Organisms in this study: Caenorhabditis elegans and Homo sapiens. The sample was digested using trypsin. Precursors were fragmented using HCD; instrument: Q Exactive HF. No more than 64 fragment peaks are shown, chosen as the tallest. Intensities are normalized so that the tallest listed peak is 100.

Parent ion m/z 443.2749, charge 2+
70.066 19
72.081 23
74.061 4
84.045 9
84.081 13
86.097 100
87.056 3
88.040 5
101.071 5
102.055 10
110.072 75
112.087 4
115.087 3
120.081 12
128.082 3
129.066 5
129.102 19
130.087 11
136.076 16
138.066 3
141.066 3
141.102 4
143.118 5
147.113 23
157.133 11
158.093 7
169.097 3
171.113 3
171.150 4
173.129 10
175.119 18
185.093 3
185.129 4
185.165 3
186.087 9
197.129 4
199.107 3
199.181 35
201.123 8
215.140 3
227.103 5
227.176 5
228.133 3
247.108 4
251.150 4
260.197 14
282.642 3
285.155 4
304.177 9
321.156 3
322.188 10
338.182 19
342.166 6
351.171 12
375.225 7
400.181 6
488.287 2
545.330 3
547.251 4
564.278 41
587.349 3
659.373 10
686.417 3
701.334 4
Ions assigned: [(72.081, "imm. V"), (84.081, "imm. K-NH3"), (86.097, "imm. L/I"), (87.056, "imm. N"), (88.040, "imm. D"), (129.102, "y1-H2O"), (130.087, "y1-NH3"), (147.113, "y1"), (199.181, "a2"), (227.176, "b2"), (260.197, "y2"), (285.155, "int NAV"), (375.225, "y3"), (400.181, "int NAVD"), (545.330, "y5"), (659.373, "y6")]
Proposed peptide: LINAVDLK [secure]
Modifications: none
Elemental formula: C40H72N10O12
Calculated mass: 884.5331 Da
Precursor error: +2.4 ppm
Share of listed intensity explained: 41%
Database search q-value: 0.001
Organism: Caenorhabditis elegans